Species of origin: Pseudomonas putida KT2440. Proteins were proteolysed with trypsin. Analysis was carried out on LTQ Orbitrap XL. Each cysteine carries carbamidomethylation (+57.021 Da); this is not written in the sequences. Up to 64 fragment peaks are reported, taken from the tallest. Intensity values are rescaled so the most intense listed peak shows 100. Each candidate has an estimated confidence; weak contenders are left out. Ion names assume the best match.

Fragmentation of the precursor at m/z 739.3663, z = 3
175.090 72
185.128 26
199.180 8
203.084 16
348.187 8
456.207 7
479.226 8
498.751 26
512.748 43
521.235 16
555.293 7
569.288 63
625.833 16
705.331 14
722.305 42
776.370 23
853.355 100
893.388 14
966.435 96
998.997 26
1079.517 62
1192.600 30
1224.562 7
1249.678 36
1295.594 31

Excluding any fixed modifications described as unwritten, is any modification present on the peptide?
No, nothing to report.

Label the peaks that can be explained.
175.090 = a2, 203.084 = b2, 348.187 = y3, 456.207 = b8(2+), 479.226 = y4, 512.748 = b9(2+), 569.288 = b10(2+), 625.833 = b11(2+), 722.305 = y6, 853.355 = y7, 893.388 = b8-H2O, 966.435 = y8, 998.997 = y17-NH3(2+), 1079.517 = y9, 1192.600 = y10

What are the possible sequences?
1. AMQEEGKHLLIIMNEMNSK | 0.99

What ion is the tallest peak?
The peak at m/z 853.355 comes from y7, that is, the last 7 residues (MNEMNSK), charge 1+.

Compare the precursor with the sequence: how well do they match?
Referenced to the computed m/z of 739.3673, the error is -1.3 ppm.